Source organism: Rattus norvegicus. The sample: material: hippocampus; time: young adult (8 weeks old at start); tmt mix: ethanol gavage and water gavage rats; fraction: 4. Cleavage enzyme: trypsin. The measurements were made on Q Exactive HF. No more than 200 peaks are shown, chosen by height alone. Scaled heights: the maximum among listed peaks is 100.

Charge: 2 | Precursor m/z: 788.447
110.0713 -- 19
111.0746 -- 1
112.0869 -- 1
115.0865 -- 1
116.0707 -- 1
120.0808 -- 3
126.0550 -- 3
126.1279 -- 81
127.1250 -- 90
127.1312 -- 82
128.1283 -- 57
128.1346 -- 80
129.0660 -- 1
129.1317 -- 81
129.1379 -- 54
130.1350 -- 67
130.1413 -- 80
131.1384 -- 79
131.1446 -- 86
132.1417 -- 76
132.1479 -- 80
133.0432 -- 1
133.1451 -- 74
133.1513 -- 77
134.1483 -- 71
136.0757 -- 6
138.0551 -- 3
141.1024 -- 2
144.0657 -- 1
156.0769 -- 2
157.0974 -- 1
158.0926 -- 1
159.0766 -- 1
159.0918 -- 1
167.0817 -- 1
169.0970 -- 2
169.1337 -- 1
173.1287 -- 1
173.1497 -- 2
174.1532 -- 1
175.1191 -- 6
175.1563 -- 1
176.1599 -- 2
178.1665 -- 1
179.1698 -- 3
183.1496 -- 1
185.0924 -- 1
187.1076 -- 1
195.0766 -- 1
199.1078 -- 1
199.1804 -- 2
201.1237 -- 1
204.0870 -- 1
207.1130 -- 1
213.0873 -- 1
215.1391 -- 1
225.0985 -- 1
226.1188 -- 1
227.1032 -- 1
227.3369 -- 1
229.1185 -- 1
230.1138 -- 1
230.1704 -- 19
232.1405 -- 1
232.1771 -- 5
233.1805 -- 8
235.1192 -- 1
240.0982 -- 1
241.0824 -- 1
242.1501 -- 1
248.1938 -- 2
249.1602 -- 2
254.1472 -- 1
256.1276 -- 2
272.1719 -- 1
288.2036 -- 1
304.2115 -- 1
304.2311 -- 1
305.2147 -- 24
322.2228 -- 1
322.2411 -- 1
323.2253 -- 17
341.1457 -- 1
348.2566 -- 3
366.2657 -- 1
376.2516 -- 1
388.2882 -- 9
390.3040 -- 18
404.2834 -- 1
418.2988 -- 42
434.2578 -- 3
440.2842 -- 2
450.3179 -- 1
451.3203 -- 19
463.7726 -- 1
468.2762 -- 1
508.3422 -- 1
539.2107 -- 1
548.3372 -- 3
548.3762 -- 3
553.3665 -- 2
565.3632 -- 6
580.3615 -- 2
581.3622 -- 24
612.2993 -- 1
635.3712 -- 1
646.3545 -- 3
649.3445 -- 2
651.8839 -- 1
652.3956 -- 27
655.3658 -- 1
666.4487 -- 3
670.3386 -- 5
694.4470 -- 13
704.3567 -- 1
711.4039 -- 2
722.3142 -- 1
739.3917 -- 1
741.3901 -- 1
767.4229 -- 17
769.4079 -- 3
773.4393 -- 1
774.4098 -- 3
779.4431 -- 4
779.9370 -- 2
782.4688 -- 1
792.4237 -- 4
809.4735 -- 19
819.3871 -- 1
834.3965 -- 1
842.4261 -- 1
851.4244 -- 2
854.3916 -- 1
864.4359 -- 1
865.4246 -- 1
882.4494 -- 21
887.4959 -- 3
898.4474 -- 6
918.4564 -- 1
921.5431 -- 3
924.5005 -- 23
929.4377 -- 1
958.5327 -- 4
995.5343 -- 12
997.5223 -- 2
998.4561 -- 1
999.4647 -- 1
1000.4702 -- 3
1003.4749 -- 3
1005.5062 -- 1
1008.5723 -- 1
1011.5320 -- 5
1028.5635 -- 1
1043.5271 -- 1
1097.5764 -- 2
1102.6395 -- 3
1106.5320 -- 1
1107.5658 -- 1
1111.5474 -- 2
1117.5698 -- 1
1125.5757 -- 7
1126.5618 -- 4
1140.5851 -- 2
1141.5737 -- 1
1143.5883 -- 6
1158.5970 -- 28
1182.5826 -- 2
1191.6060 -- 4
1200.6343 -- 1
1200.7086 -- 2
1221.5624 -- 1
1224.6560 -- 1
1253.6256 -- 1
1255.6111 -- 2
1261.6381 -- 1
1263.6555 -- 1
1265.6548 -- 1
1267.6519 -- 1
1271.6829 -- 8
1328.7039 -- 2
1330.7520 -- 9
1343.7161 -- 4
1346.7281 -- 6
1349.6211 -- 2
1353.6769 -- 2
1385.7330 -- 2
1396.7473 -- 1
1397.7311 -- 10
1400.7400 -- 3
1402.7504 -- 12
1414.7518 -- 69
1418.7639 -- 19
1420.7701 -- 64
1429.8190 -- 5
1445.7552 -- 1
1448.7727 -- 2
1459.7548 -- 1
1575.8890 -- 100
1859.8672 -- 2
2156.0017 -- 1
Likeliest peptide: [TMTpro]-IYIDDSNK[TMTpro]
Confidence: firm, 99%
Elemental formula: C58[13C]14H116N12[15N]4O22
Matched intensity: 76%
Observed mass: 1574.879 Da
Stretches of unproven order: none
Peak labels:
m/z 126.1279: reporter ion
m/z 127.1250: reporter ion
m/z 127.1312: reporter ion
m/z 128.1283: reporter ion
m/z 128.1346: reporter ion
m/z 129.1317: reporter ion
m/z 129.1379: reporter ion
m/z 130.1350: reporter ion
m/z 130.1413: reporter ion
m/z 131.1384: reporter ion
m/z 131.1446: reporter ion
m/z 132.1417: reporter ion
m/z 132.1479: reporter ion
m/z 133.1451: reporter ion
m/z 133.1513: reporter ion
m/z 134.1483: reporter ion
m/z 136.0757: imm Y
m/z 305.2147: tag ion
m/z 390.3040: a(1)
m/z 418.2988: b(1)
m/z 451.3203: y(1)
m/z 548.3372: y(2)-NH3
m/z 553.3665: a(2)
m/z 565.3632: y(2)
m/z 581.3622: b(2)
m/z 635.3712: y(3)-NH3
m/z 652.3956: y(3)
m/z 666.4487: a(3)
m/z 694.4470: b(3)
m/z 767.4229: y(4)
m/z 779.4431: precursor-H2O++
m/z 809.4735: b(4)
m/z 864.4359: y(5)-H2O
m/z 865.4246: y(5)-NH3
m/z 882.4494: y(5)
m/z 924.5005: b(5)
m/z 995.5343: y(6)
m/z 1011.5320: b(6)
m/z 1097.5764: a(7)
m/z 1107.5658: b(7)-H2O
m/z 1125.5757: b(7)
m/z 1140.5851: y(7)-H2O
m/z 1141.5737: y(7)-NH3
m/z 1158.5970: y(7)
m/z 1575.8890: precursor